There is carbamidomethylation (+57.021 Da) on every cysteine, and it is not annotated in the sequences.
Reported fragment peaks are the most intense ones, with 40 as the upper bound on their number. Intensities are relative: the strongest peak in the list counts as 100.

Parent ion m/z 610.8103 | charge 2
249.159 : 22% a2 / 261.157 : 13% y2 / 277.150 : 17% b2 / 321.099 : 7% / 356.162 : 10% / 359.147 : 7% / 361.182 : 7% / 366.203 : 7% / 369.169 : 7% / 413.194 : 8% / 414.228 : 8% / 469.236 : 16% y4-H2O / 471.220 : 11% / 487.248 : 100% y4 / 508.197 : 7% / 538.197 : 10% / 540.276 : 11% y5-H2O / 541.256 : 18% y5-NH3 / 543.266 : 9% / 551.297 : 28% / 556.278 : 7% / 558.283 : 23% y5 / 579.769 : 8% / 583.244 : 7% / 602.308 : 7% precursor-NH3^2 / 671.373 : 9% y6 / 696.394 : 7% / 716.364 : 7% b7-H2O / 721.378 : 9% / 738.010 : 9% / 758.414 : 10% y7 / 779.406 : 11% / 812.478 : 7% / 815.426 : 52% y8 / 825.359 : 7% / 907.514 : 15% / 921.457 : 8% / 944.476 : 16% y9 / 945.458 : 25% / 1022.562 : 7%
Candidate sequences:
1) YLEGSIAPENK (prob. 99%)
Formula: C54H85N13O19
Calculated monoisotopic mass: 1219.6085 Da
Protein match: Peroxisomal ATPase PEX6 (Pex6, Q99LC9)
Position in protein: 297-307

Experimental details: This sample is of Mus musculus origin. Experimental condition: material: sperm from caudal epididymis; time: 8 weeks old; multiplexed genotypes: Tmem232 knockout and wild type. Proteins were proteolysed with trypsin. Tandem mass spectra were obtained on timsTOF Pro. Peaks come from MaxQuant's processed lists, in which most multiply charged fragments are given as 1+.